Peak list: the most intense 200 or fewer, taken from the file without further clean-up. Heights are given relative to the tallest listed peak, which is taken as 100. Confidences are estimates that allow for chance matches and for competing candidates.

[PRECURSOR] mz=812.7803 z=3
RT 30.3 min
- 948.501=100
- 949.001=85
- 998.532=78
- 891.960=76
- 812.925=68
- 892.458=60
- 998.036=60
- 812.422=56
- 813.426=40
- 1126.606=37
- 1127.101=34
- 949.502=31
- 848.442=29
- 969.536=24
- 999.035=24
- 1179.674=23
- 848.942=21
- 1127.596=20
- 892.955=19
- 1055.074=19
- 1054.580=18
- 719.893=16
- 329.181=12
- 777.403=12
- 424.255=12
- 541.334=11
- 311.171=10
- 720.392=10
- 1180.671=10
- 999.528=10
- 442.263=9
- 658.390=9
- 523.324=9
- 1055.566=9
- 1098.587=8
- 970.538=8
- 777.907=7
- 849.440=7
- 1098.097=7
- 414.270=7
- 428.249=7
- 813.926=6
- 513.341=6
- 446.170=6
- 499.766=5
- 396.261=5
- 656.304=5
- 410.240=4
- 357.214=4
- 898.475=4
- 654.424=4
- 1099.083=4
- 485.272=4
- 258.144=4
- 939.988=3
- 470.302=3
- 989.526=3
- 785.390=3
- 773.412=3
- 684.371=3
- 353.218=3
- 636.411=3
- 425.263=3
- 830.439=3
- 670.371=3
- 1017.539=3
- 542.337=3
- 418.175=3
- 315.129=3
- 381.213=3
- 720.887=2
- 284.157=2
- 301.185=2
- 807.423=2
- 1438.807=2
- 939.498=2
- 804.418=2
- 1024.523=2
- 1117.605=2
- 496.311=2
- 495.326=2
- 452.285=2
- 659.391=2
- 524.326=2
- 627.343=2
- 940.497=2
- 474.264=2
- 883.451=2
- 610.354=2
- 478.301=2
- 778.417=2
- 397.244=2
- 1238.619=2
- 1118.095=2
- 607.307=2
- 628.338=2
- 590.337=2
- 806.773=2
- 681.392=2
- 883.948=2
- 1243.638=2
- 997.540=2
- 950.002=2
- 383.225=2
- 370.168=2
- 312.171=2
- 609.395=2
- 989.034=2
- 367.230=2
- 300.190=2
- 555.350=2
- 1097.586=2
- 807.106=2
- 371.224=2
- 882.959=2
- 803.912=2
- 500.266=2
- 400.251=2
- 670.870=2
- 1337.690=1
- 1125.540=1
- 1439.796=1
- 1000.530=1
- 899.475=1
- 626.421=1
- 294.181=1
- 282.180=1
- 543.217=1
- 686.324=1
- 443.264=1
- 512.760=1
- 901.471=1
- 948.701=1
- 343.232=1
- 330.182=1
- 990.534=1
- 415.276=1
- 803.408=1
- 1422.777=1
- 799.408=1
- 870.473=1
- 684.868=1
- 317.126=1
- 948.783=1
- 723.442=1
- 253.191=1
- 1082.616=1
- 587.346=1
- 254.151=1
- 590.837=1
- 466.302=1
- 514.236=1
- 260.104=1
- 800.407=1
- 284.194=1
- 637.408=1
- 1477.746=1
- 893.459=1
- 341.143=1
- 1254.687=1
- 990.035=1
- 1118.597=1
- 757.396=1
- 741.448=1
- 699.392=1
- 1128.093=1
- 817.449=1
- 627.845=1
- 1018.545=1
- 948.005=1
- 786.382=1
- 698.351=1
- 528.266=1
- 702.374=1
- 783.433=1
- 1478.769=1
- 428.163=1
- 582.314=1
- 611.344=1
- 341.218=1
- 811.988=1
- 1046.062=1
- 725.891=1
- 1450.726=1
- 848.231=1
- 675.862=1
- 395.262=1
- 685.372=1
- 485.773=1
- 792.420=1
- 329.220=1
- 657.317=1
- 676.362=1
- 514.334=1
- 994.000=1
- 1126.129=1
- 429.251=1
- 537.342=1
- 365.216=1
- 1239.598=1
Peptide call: ALGSLVLSAADANRVPAGDALAVER
Reliability: 0.99
Close rivals: n/a
Theoretical neutral mass: 2435.3132 Da
Source protein: Methylenetetrahydrofolate--tRNA-(uracil-5-)-methyltransferase TrmFO (trmFO, Q9S449)
Observed mass: 2435.319 Da
Residues the ladder does not order: A1-L2, D11-A12, V23-R25
Ion assignments: int(LGS) 258.144 | int(SLV-H2O) 282.180 | y(5)++ 294.181 | int(SLV) 300.190 | a(4) 301.185 | b(4)-H2O 311.171 | int(AGDA) 315.129 | b(4) 329.181 | b(4) M+1 330.182 | int(PAGD) 341.143 | int(GSLV) 357.214 | a(5) 414.270 | a(5) M+1 415.276 | b(5)-H2O 424.255 | b(5)-H2O M+1 425.263 | b(5) 442.263 | b(5) M+1 443.264 | y(4) 474.264 | y(10)++ 499.766 | y(10)++ M+1 500.266 | a(6) 513.341 | b(6)-H2O 523.324 | b(6)-H2O M+1 524.326 | b(6) 541.334 | b(6) M+1 542.337 | y(5) 587.346 | a(7) 626.421 | y(12)++ 627.343 | y(12)++ M+1 627.845 | b(7)-H2O 636.411 | b(7) 654.424 | y(6) 658.390 | y(6) M+1 659.391 | b(14)++ 670.371 | b(14)++ M+1 670.870 | y(13)-NH3++ 675.862 | y(13)-NH3++ M+1 676.362 | y(13)++ 684.371 | y(13)++ M+1 684.868 | y(13)++ M+2 685.372 | b(15)++ 719.893 | b(15)++ M+1 720.392 | b(15)++ M+2 720.887 | b(8)-H2O 723.442 | b(8) 741.448 | y(7) 773.412 | y(15)++ 777.403 | y(15)++ M+1 777.907 | y(16)-H2O++ 803.912 | y(16)-NH3++ 804.418 | parent-H2O+++ 806.773 | parent-H2O+++ M+1 807.106 | y(8) 830.439 | y(17)++ 848.442 | y(17)++ M+1 848.942 | y(17)++ M+2 849.440 | y(18)-H2O++ 882.959 | y(9)-H2O 883.451 | y(18)++ 891.960 | y(18)++ M+1 892.458 | y(18)++ M+2 892.955 | y(18)++ M+3 893.459 | y(9) 901.471 | y(19)-H2O++ 939.498 | y(19)-NH3++ 939.988 | y(19)-NH3++ M+1 940.497 | y(19)++ 948.501 | y(19)++ M+1 949.001 | y(19)++ M+2 949.502 | y(19)++ M+3 950.002 | y(20)-H2O++ 989.034 | y(20)-NH3++ 989.526 | y(20)-NH3++ M+1 990.035 | y(20)-NH3++ M+2 990.534 | y(20)++ 998.036 | y(20)++ M+1 998.532 | y(20)++ M+2 999.035 | y(20)++ M+3 999.528 | b(22)++ 1017.539 | y(21)-NH3++ 1046.062 | y(21)++ 1054.580 | y(21)++ M+1 1055.074 | y(21)++ M+2 1055.566 | y(11) 1097.586 | y(22)++ 1098.097 | y(23)-H2O++ 1117.605 | y(23)++ 1126.606 | y(23)++ M+1 1127.101 | y(23)++ M+2 1127.596 | y(23)++ M+3 1128.093 | b(15) 1438.807

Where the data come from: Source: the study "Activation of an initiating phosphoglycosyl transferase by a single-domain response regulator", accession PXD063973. Organism: Myxococcus xanthus DK 1622. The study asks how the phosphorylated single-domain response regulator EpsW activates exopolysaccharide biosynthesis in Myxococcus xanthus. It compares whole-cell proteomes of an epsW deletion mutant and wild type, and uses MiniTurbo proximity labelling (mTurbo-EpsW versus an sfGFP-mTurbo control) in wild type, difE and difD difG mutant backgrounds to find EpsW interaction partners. Proteolysis: trypsin. Note that the data were acquired on Orbitrap Exploris 480 with HCD fragmentation.